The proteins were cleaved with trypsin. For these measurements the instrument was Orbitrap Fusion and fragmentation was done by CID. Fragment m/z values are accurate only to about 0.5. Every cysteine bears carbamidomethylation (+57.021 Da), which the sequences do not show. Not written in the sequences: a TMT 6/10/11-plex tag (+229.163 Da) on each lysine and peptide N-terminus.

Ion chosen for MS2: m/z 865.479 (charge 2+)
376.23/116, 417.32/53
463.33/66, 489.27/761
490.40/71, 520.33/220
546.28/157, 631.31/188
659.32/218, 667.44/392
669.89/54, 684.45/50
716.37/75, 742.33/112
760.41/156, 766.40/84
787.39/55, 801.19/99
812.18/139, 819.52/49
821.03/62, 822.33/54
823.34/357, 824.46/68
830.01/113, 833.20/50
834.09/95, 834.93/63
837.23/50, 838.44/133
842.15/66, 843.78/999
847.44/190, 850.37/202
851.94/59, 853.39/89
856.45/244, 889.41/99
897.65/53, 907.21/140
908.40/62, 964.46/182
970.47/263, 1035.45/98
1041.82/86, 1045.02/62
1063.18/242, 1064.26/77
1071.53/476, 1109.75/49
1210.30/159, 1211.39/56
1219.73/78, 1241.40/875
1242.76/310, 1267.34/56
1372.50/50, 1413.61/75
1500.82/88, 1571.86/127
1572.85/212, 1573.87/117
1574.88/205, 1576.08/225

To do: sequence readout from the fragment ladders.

Precursor record: m/z 865.479 | charge 2+ | neutral mass 1728.943 Da.

Take water plus a proton (19.018) as the start and read the y series from the C-terminus:
y1 376.23: +357.21 = K(+229.16)
y2 463.33: +87.10 = S
y3 520.33: +57.00 = G
y4 667.44: +147.11 = F
y5 766.40: +98.96 = V
y6 823.34: +56.94 = G
y7 970.47: +147.13 = F
y8 1071.53: +101.06 = T
y10 1241.40: +169.87 = a mass that would fit A + V, or G + L/I
y12 1413.61: +172.21 = a mass that would fit A + T, or D + G
End of the y ladder to MH+: 316.34 = S with the terminal +229.16

With a proton (1.007) as the starting point, the b ladder from the N-terminus reads:
b ion 489.27: +488.26 = a mass that would fit C(+57.02) + V, or M + Q, after taking off the terminal +229.16
b ion 546.28: +57.01 = G
b ion 659.32: +113.04 = L/I
b ion 760.41: +101.09 = T
b ion 907.21: +146.80 = F
b ion 964.46: +57.25 = G

Together the steps give S[gap 172.21]GLTFGVFGSK, with each open stretch written as its mass. I and L are not distinguished.

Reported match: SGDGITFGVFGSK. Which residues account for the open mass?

- GD: calculated 172.048, observed 172.21
Calculated mass 1728.945 Da; observed 1728.943 Da.

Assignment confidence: near certain
Matched peaks: 1241.40 y10, 489.27 b3, 1071.53 y8, 667.44 y4, 823.34 y6, 970.47 y7, 856.45 precursor-H2O(2+), 520.33 y3, 659.32 b5, 631.31 a5, 964.46 b8, 546.28 b4, 760.41 b6, 907.21 b7, 376.23 y1, 742.33 b6-H2O, 889.41 b7-H2O, 766.40 y5, 1413.61 y12, 490.40 b3+i, 824.46 y6+i, 463.33 y2, 908.40 b7+i, 669.89 y11-H2O(2+)